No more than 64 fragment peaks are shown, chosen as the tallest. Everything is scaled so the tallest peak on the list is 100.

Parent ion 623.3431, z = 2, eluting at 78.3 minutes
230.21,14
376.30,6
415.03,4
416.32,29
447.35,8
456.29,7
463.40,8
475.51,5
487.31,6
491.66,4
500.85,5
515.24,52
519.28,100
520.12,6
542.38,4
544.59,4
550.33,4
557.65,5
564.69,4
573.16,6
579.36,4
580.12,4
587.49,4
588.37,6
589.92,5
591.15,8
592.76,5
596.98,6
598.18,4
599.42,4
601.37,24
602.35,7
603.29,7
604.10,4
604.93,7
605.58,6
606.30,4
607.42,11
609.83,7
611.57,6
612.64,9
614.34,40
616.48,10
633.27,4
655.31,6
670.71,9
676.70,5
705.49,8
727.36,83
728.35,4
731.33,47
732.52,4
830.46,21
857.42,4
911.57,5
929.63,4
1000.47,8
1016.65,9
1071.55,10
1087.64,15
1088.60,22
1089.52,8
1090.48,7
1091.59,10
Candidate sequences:
1. (tmt)-WVPDTTAAR (confidence 0.99)
Mods: a TMT 6/10/11-plex tag on the N-terminus
Matched intensity: 54%
Bond coverage: 5 of 8
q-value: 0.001
Source protein: O-Glycosyl hydrolase family 30 (PAPYR_7898, A0ABQ8UEG7)
Residues: 43-51
Taxon: Paratrimastix pyriformis
Fragment assignments:
* 519.28 = y5
* 727.36 = b4
* 515.24 = b2
* 731.33 = y7
* 614.34 = p-18(2+)
* 416.32 = b1
* 830.46 = y8
* 1071.55 = b8
* 1000.47 = b7
* 487.31 = a2
* 520.12 = y5 isotope
* 911.57 = b6-18
* 732.52 = y7 isotope
* 728.35 = b4 isotope

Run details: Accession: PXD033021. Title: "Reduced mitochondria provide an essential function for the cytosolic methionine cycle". The sample was sourced from Paratrimastix pyriformis. Experimental condition: material: cells; tmt channels: differential centrifugation subcellular fractions (LOPIT). Proteins were proteolysed with trypsin. The spectra come from Orbitrap Fusion, and fragmentation was by CID. Expect fragment mass errors of up to 0.5 m/z.